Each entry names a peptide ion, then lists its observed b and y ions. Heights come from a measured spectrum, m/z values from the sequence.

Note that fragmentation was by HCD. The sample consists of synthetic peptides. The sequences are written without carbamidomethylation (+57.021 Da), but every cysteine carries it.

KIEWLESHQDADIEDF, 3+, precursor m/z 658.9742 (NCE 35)
peak 166.086 999 = y_1
peak 242.186 90 = b_2
peak 281.113 380 = y_2
peak 371.229 80 = b_3
peak 557.308 30 = b_4
peak 576.296 50 = b_9²⁺
peak 633.809 100 = b_10²⁺
peak 669.328 50 = b_11²⁺
peak 670.392 30 = b_5
peak 726.841 519 = b_12²⁺
peak 799.435 30 = b_6
peak 847.905 20 = b_14²⁺
peak 905.418 20 = b_15²⁺
peak 1023.526 20 = b_8

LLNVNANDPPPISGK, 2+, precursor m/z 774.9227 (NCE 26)
peak 147.113 10 = y_1
peak 204.134 70 = y_2
peak 227.175 110 = b_2
peak 291.166 180 = y_3
peak 341.218 290 = b_3
peak 404.250 10 = y_4
peak 440.287 100 = b_4
peak 501.303 90 = y_5
peak 554.330 40 = b_5
peak 555.283 10 = y_11²⁺
peak 598.356 110 = y_6
peak 625.367 50 = b_6
peak 661.839 30 = y_13²⁺
peak 695.409 999 = y_7
peak 739.410 20 = b_7
peak 810.436 70 = y_8
peak 854.437 110 = b_8
peak 924.479 110 = y_9
peak 995.516 100 = y_10
peak 1048.542 10 = b_10
peak 1109.559 240 = y_11
peak 1208.627 60 = y_12
peak 1258.679 20 = b_12
peak 1322.670 50 = y_13

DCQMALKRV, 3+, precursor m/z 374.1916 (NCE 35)
peak 118.086 27 = y_1
peak 201.645 27 = y_3²⁺
peak 258.187 219 = y_4²⁺
peak 274.187 301 = y_2
peak 276.065 137 = b_2
peak 293.705 493 = y_5²⁺
peak 359.226 493 = y_6²⁺
peak 402.282 903 = y_3
peak 404.123 123 = b_3
peak 423.255 110 = y_7²⁺
peak 503.270 68 = y_8²⁺
peak 515.366 657 = y_4
peak 535.164 27 = b_4
peak 586.404 999 = y_5
peak 717.444 315 = y_6
peak 845.503 27 = y_7

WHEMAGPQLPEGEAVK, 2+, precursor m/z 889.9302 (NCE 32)
peak 147.113 130 = y_1
peak 246.181 70 = y_2
peak 317.218 100 = y_3
peak 324.146 999 = b_2
peak 446.261 20 = y_4
peak 453.188 559 = b_3
peak 503.282 170 = y_5
peak 584.229 100 = b_4
peak 632.325 30 = y_6
peak 655.266 180 = b_5
peak 712.287 120 = b_6
peak 729.378 859 = y_7
peak 731.825 10 = b_13²⁺
peak 767.343 10 = b_14²⁺
peak 796.891 210 = y_15²⁺
peak 842.462 130 = y_8
peak 937.398 80 = b_8
peak 970.520 20 = y_9
peak 1050.483 230 = b_9
peak 1067.573 250 = y_10
peak 1124.595 390 = y_11
peak 1195.632 250 = y_12
peak 1276.578 20 = b_11
peak 1326.672 220 = y_13
peak 1455.715 320 = y_14
peak 1462.642 20 = b_13
peak 1533.679 30 = b_14